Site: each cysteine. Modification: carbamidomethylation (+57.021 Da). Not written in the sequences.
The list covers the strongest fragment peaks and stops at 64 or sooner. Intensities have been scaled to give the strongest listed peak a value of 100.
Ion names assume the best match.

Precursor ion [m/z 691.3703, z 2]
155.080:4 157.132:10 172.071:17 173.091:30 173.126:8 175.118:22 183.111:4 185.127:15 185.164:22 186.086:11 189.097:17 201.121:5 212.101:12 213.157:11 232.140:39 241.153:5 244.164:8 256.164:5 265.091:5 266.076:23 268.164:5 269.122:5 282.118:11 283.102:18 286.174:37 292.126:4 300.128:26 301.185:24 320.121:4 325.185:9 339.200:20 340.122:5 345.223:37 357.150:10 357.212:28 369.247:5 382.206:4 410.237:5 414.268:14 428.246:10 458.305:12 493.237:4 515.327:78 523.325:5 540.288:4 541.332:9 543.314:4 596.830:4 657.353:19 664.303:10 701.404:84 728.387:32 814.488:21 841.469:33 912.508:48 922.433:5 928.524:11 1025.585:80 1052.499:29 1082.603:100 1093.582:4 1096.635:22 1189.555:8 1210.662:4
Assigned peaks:
internal-GP: 155.080
b2: 172.071
y1: 175.118
internal-GQ: 186.086
internal-PN: 212.101
y2: 232.140
internal-GPN: 269.122
b3-H2O: 282.118
b3-NH3: 283.102
b3: 300.128
internal-PNL: 325.185
b4-NH3: 340.122
y3: 345.223
b4: 357.150
internal-GPNL: 382.206
y4: 458.305
y5: 515.327
b7-NH3: 664.303
y6: 701.404
y7: 814.488
y8: 928.524
y9: 1025.585
y10: 1082.603
y11: 1210.662
Sequence: NGQGPNLWGIIGR (almost certain)
Chemical formula: C61H96N20O17; Precursor error: -0.1 ppm; Bond coverage: 11 of 12; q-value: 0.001; Residues the ladder does not order: N1-G2

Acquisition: Digest: trypsin. The instrument used was Q Exactive.